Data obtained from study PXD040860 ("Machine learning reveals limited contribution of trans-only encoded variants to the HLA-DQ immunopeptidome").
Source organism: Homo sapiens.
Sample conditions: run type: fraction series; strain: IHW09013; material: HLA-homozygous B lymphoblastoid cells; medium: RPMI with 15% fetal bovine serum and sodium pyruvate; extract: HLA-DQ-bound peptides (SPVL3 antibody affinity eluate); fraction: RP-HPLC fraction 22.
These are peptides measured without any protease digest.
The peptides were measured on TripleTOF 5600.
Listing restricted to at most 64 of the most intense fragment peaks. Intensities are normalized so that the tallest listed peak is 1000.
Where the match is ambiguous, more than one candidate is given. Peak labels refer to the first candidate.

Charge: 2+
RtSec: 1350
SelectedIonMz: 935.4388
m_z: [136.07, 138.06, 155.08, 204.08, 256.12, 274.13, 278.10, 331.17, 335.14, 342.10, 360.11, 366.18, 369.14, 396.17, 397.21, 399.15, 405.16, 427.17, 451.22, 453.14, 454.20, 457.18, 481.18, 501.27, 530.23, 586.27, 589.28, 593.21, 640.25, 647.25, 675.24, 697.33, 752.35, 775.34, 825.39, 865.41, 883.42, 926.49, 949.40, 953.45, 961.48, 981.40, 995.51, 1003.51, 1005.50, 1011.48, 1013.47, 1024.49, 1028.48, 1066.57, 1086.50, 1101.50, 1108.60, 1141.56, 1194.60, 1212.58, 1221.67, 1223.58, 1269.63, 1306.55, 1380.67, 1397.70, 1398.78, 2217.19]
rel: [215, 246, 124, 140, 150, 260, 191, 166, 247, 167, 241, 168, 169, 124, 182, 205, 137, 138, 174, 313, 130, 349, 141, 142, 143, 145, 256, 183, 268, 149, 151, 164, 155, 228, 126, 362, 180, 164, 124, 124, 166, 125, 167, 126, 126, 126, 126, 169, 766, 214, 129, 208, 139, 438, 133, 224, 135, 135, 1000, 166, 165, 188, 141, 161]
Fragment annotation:
y6 589.28
y7 +Y 752.35
y8 +I 865.41
y9 +Y 1028.48
y10 +I 1141.56
y11 +A 1212.58
y12 +G 1269.63
y13 +Q 1397.70
b3 +EDD 360.11
b9 1005.50
y9-NH3 1011.48
y11-H2O 1194.60
y13-NH3 1380.67
b3-H2O 342.10
b6-H2O 640.25
b8-NH3 825.39
b10-NH3 1101.50
immonium Y 136.07
Leading candidate: EDDLQGAIYIYNGRADG, high
Modified residues: none
Molecular formula: C80H120N22O30
Theoretical neutral mass: 1868.8541 Da
Intensity explained: 40%
Taxon: Homo sapiens
Neutral mass: 1868.863 Da